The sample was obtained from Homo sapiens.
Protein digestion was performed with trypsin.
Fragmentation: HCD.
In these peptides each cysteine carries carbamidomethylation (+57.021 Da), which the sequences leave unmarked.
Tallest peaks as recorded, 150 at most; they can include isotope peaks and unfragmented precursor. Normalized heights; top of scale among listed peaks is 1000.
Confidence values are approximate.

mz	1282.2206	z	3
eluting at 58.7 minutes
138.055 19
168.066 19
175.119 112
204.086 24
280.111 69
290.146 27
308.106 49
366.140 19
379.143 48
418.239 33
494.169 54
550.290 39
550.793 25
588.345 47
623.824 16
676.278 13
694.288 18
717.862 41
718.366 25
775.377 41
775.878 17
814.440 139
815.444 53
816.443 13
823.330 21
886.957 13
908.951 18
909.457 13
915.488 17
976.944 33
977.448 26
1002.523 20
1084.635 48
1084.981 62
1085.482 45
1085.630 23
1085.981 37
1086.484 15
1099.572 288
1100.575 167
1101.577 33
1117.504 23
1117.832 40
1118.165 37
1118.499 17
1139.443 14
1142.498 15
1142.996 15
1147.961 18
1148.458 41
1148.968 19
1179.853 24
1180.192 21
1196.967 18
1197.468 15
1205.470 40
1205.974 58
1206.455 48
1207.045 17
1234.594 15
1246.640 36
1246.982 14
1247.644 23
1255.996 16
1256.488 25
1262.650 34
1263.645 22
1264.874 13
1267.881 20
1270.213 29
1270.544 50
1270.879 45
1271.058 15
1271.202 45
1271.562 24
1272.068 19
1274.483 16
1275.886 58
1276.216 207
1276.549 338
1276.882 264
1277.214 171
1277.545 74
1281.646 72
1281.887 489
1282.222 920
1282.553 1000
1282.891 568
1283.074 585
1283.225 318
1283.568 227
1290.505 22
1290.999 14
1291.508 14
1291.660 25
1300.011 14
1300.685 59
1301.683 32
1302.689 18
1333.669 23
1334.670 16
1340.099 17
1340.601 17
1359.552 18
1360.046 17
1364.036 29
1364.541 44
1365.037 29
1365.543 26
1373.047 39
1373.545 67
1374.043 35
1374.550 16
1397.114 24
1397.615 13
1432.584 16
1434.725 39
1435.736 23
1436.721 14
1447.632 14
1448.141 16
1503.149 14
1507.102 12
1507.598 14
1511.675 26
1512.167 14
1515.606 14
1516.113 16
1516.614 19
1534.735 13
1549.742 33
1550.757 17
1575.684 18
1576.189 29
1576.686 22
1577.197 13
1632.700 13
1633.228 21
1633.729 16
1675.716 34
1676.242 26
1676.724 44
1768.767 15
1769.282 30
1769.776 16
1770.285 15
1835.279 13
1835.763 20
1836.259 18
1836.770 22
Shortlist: {"CFADSLEQTNHEKDSESSNDDTSFPSTPEGIKDR picked at isotope +1": "strong, 90%"}
Share of listed intensity explained: 71%
Protein's organism: Homo sapiens
Observed mass: 3843.640 Da (M+1 peak)
Order not fixed by the main ion series: C1-F2, S5-L6, Q8-E12, S15-E16, S17-D20, P28-E29, G30-I31
Peaks accounted for:
175.119 y1
290.146 y2
418.239 y3
588.345 y5
814.440 y7
915.488 y8
1002.523 y9
1099.572 y10
550.290 y10(2+)
1246.640 y11
623.824 y11(2+)
1333.669 y12
1434.725 y13
717.862 y13(2+)
1549.742 y14
775.377 y14(2+)
976.944 y18(2+)
1142.498 y21(2+)
1575.684 y28(2+)
1768.767 y32(2+)
308.106 b2
379.143 b3
494.169 b4
694.288 b6
823.330 b7
1432.584 b12
1675.716 b14
1147.961 b20(2+)
1205.470 b21(2+)
1255.996 b22(2+)
1373.047 b24(2+)
1515.606 b27(2+)
1835.279 b33(2+)
676.278 b6-H2O
1148.458 b10-H2O
1139.443 b20-NH3(2+)
1196.967 b21-NH3(2+)
1290.505 b23-H2O(2+)
1364.036 b24-H2O(2+)
1507.102 b27-NH3(2+)
280.111 a2
1275.886 prec-H2O(3+)
1276.216 prec-NH3(3+)
1281.887 prec(3+)
550.793 y10(2+) iso1
718.366 y13(2+) iso1
775.878 y14(2+) iso1
815.444 y7 iso1
816.443 y7 iso2
977.448 y18(2+) iso1
1100.575 y10 iso1
1101.577 y10 iso2
1142.996 y21(2+) iso1
1197.468 b21-NH3(2+) iso1
1205.974 b21(2+) iso1
1247.644 y11 iso1
1256.488 b22(2+) iso1
1276.549 prec-NH3(3+) iso1
1276.882 prec-NH3(3+) iso2
1277.214 prec-NH3(3+) iso3
1282.222 prec(3+) iso1
1282.553 prec(3+) iso2
1282.891 prec(3+) iso3
1290.999 b23-H2O(2+) iso1
1291.508 b23-H2O(2+) iso2
1334.670 y12 iso1
1364.541 b24-H2O(2+) iso1
1365.037 b24-H2O(2+) iso2
1365.543 b24-H2O(2+) iso3
1373.545 b24(2+) iso1
1374.043 b24(2+) iso2
1374.550 b24(2+) iso3
1435.736 y13 iso1
1507.598 b27-NH3(2+) iso1
1516.113 b27(2+) iso1
1516.614 b27(2+) iso2
1550.757 y14 iso1
1576.189 y28(2+) iso1
1576.686 y28(2+) iso2
1577.197 y28(2+) iso3
1676.724 b14 iso1
1769.282 y32(2+) iso1
1769.776 y32(2+) iso2
1770.285 y32(2+) iso3